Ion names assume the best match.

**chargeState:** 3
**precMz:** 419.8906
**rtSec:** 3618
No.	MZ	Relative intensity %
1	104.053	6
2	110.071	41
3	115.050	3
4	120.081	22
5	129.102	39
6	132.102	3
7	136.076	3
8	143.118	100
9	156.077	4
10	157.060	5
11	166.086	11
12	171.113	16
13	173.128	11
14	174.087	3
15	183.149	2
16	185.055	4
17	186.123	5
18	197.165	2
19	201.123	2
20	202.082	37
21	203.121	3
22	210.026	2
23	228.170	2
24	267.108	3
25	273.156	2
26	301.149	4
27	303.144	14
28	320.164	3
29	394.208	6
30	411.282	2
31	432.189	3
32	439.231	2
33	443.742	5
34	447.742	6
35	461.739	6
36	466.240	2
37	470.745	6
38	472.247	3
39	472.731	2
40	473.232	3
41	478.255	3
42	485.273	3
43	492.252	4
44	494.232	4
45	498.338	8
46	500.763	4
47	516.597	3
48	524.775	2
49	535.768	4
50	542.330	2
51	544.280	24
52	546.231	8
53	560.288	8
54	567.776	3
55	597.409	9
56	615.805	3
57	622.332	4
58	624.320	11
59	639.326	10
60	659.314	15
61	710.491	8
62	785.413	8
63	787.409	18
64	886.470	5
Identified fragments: 110.071 imm. H; 120.081 imm. F; 143.118 a2; 166.086 y1; 171.113 b2; 173.128 internal LS-CO; 174.087 internal SN-CO; 201.123 internal LS; 202.082 internal SN; 228.170 internal VK; 267.108 internal EH; 301.149 internal SNV; 303.144 y2; 394.208 y6(2+); 432.189 y3; 443.742 y7(2+); 485.273 internal KLNE; 492.252 y8-NH3(2+); 494.232 internal LNEH; 500.763 y8(2+); 535.768 y9-NH3(2+); 544.280 y9(2+); 546.231 y4; 659.314 y5; 787.409 y6; 886.470 y7
Ranked matches:
- GLSNVKLNEHF [0.99]
Mods: none
Formula: C56H88N16O17
Calculated monoisotopic mass: 1256.6513 Da
Matched intensity: 65%
Backbone bonds with an ion: 9 of 10
Neutral mass: 1256.650 Da
Termini: one end was not made by the enzyme

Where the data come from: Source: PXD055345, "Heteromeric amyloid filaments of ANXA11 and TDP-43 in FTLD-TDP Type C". The specimen is from Homo sapiens. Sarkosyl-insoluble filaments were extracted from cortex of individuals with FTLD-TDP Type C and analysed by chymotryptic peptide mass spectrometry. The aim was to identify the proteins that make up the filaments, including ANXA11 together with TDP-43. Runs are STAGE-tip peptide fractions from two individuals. Conditions of this sample: material: prefrontal cortex, sarkosyl-insoluble filament extract; clinical group: FTLD-TDP type C; extract: sarkosyl-insoluble, chymotrypsin digest; fraction: 4. Proteolysis was carried out with chymotrypsin. Spectra were acquired by HCD fragmentation; the instrument was Q Exactive Plus.